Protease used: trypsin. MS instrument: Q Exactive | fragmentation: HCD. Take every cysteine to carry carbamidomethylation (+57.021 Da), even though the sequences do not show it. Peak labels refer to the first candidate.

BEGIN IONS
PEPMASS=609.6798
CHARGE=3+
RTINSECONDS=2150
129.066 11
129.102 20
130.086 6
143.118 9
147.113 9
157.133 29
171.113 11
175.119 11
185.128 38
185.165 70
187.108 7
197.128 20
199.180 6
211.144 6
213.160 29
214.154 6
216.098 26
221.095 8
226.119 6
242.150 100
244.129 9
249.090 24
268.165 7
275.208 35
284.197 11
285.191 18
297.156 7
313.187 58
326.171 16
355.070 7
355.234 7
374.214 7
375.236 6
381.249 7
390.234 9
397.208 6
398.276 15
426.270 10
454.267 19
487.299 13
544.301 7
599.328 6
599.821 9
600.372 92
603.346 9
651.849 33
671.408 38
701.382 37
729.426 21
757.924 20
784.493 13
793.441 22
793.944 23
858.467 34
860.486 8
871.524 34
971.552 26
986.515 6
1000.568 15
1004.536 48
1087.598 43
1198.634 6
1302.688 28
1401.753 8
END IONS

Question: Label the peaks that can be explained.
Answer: 242.150 [b3]; 600.372 [y5]; 185.165 [internal-IV-28]; 313.187 [b4]; 1087.598 [y10]; 671.408 [y6]; 185.128 [internal-LA]; 701.382 [y13^2]; 275.208 [y2]; 871.524 [y8]; 651.849 [y12^2]; 213.160 [internal-IV]; 157.133 [internal-LA-28]; 1302.688 [y12]; 216.098 [internal-SQ]; 793.944 [y15^2+i]; 793.441 [y15^2]; 757.924 [y14^2]; 129.102 [y1-18]; 454.267 [internal-PLDK]; 285.191 [a4]; 326.171 [internal-PLD]; 1000.568 [y9]; 398.276 [a5]; 784.493 [y7]; 284.197 [internal-AIV]; 171.113 [internal-GL]; 129.066 [b2]; 426.270 [b5]; 143.118 [internal-GL-28]; 147.113 [y1]; 244.129 [internal-DK]; 390.234 [y3]; 599.821 [y11-17^2]; 1401.753 [y13]; 187.108 [y3-17^2]; 544.301 [y10^2]; 355.234 [internal-GLAI]; 599.328 [y11-18^2]; 1198.634 [y11-17]; 214.154 [a3]; 130.086 [y1-17]; 397.208 [internal-APLD]; 211.144 [internal-PL]

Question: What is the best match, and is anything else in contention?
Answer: AGLAIVSQSESLAPLDKK
ID confidence: confident, 99%
Probable second peptide in the scan: M[+15.9949]TLEEIIQAR/2 at m/z 610.32, with 175.119 [y1]; 249.090 [b2]; 374.214 [y3]; 487.299 [y4]; 729.426 [y6]; 858.467 [y7]; 971.552 [y8]